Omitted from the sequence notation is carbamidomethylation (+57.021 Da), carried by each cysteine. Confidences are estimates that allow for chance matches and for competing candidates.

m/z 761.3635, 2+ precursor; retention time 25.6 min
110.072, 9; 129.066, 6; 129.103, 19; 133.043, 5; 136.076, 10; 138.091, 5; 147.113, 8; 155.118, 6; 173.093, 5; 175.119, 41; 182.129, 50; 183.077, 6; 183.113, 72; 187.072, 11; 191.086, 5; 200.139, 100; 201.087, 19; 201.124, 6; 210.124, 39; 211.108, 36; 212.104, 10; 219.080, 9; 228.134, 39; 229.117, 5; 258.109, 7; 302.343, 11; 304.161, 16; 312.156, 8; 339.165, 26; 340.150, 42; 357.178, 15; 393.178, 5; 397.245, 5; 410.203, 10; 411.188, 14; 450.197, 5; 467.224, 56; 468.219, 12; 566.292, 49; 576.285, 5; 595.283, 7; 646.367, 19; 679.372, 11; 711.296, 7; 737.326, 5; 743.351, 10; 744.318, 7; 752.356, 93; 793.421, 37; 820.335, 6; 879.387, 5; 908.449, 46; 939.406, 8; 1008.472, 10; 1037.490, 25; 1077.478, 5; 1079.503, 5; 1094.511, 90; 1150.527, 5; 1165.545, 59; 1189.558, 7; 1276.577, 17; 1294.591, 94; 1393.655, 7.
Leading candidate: QVEAGEDNIVYER - 99%
Mods: none; Formula: C64H100N18O25; Theoretical neutral mass: 1520.7107 Da; Precursor error: +1.1 ppm; Explained intensity: 76%; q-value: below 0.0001
Labelled peaks: 200.14 [a2], 1294.59 [y11], 752.36 [prec-18^2], 1094.51 [y9], 1165.55 [y10], 467.22 [y3], 566.29 [y4], 908.45 [y7], 340.15 [b3-17], 175.12 [y1], 210.12 [b2-18], 228.13 [b2], 793.42 [y6], 211.11 [b2-17], 339.17 [b3-18], 1037.49 [y8], 201.09 [EA internal], 1276.58 [y11-18], 304.16 [y2], 357.18 [b3], 411.19 [b4-17], 679.37 [y5], 187.07 [GE internal], 410.20 [b4-18], 136.08 [Imm-Y], 939.41 [b9-17], 258.11 [EAG internal], 711.30 [b7-18], 1393.66 [y12], 183.08 [EA-18 internal], 201.12 [VE-28 internal], 129.07 [AG internal], 173.09 [EA-28 internal], 1077.48 [y9-17], 450.20 [y3-17], 229.12 [VE internal]

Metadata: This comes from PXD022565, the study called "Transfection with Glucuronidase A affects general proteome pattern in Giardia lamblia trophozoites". In terms of species, the sample is from Giardia duodenalis assemblage B. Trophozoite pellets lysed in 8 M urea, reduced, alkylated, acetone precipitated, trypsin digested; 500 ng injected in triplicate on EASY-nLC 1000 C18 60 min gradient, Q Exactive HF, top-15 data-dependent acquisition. Experimental condition: strain: WBC6; material: trophozoites; genotype: wild type (untransfected); medium: modified TYI-S-33. Proteolysis was carried out with trypsin. Spectra from Q Exactive HF, fragmentation method HCD.